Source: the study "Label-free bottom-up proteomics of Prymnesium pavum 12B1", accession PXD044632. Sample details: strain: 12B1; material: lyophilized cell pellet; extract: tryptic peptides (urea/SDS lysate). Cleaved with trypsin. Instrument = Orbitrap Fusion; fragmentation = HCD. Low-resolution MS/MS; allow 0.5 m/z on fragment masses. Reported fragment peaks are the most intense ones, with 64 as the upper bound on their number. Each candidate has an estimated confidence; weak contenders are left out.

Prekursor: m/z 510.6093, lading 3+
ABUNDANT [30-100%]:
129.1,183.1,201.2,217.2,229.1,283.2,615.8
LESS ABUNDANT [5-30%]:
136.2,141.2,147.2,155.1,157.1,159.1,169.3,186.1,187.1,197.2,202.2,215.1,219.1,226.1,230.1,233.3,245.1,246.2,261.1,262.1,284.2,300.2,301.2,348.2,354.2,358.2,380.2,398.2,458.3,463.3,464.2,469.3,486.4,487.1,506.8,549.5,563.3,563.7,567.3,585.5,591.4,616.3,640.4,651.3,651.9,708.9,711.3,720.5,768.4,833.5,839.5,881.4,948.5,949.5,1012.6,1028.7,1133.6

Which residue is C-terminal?
Serine (S)

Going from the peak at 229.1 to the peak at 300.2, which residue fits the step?
The gap equals 71.1 and corresponds to alanine (A), which has a residue mass of 71.0.

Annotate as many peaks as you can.
a2 201.2, y2 219.1, b2 229.1, b3 300.2, y3-H2O 348.2, y4 463.3, y4 M+1 464.2, y10++ 567.3, y5 591.4, y11++ 615.8, y12++ 651.3, y13++ 708.9, y6 720.5, y7 833.5, y8 948.5, y8 M+1 949.5, y10 1133.6

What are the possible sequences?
{"LDAPGKDLEKPFLS": "secure"}

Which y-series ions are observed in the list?
y2, y4, y5, y6, y7, y8, y10, y11, y12 and y13.

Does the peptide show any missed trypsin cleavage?
The chain stayed uncut after K6, which makes 1.

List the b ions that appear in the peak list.
b2 and b3.